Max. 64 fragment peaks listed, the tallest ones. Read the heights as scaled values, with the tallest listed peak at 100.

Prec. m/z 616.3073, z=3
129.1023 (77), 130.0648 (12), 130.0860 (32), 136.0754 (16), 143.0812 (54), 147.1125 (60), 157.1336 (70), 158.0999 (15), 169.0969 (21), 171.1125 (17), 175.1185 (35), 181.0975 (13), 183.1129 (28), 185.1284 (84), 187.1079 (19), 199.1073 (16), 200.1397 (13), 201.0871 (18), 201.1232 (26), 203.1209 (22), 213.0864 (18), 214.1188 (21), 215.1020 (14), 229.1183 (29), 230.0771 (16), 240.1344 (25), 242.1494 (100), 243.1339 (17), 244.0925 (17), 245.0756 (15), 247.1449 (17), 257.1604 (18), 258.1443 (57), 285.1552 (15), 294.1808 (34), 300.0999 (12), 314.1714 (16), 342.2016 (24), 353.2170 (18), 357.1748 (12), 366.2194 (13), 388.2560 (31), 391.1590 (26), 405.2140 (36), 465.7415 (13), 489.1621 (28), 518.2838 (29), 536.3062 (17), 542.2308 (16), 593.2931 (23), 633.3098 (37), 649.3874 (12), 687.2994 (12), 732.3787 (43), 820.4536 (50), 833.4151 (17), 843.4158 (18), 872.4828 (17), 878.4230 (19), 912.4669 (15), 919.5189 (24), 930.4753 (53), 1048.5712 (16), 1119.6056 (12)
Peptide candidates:
#1 VDNEFVVNPTVDELEK: 90%
Modified residues: none | Calculated mass: 1845.8996 Da | Matched intensity: 29% | Species: Priestia megaterium | Measured neutral mass: 1845.900 Da | Residues whose order the peaks leave open: V1-D2, N3-N8, E13-E15
Interpreted peaks:
y1+ +K: 147.1125
y4+ +ELE: 518.2838
y5+ +D: 633.3098
y6+ +V: 732.3787
y7+ +T: 833.4151
y8+ +P: 930.4753
y8++: 465.7415
b2+ +VD: 215.1020
y1-H2O+: 129.1023
y1-NH3+: 130.0860
y2-H2O+: 258.1443
y8-H2O+: 912.4669
b6-NH3+: 687.2994
a2+: 187.1079
internal NEF: 391.1590
Likely interfering peptide: IAEVGNLIEFK [z=2] - b2+ 185.1284, y2+ 294.1808, b3+ 314.1714, y4+ 536.3062, y5+ 649.3874, y7+ 820.4536, y8+ 919.5189, y9+ 1048.5712, y10+ 1119.6056

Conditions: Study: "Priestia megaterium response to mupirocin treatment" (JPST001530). Sample source (organism): Priestia megaterium NBRC 15308 = ATCC 14581. The sample: strain: NBRC 15308 (ATCC 14581). Protease: trypsin. Data acquired on Q Exactive.